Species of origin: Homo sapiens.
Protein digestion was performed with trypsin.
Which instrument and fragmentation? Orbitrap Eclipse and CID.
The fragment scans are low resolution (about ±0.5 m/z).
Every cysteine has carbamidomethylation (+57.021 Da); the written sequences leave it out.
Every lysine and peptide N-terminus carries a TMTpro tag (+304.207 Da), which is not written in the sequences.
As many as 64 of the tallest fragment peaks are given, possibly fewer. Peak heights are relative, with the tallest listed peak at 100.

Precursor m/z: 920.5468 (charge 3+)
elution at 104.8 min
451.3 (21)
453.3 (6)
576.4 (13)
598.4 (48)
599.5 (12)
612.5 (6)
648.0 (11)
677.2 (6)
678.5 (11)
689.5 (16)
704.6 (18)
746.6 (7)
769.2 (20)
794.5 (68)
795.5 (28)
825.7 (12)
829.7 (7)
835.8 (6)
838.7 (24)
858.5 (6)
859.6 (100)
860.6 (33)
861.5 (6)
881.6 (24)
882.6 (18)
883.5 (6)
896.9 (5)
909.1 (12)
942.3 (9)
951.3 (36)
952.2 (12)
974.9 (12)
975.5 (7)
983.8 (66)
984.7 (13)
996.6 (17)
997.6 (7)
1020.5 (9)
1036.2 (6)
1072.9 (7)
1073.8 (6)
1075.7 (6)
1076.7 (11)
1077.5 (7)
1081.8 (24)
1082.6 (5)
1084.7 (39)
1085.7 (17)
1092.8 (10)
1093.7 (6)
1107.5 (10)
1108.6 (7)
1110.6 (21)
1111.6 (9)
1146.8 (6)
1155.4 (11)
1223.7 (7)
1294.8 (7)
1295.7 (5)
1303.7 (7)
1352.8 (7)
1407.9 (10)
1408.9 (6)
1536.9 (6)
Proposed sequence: SAILGLPQPLLELNDSPVFK, probability 0.99
Modified residues: only the fixed ones
Chemical formula: C116[13C]14H213N25[15N]4O35
Precursor mass error: +2.0 ppm
Explained intensity: 78%
Bonds covered: 14 of 19
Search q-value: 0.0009
Measured neutral mass: 2758.619 Da
Residues the ladder does not order: S1-I3, P7-Q8, P9-L10, P17-V18
Peaks accounted for:
451.3  y1
576.4  b3
598.4  y2
599.5  y2 iso1
612.5  y8 2+
648.0  b10 2+
689.5  b4
704.6  b11 2+
746.6  b5
769.2  b12 2+
794.5  y4
795.5  y4 iso1
825.7  b13 2+
838.7  y12 2+
859.6  b6
860.6  b6 iso1
881.6  y5
951.3  y14 2+
983.8  b16 2+
996.6  y6
997.6  y6 iso1
1036.2  y16 2+
1072.9  b18-H2O 2+
1081.8  b18 2+
1084.7  b8
1085.7  b8 iso1
1092.8  y17 2+
1110.6  y7
1111.6  y7 iso1
1155.4  b19 2+
1223.7  y8
1294.8  b10
1295.7  b10 iso1
1352.8  y9
1407.9  b11
1408.9  b11 iso1
1536.9  b12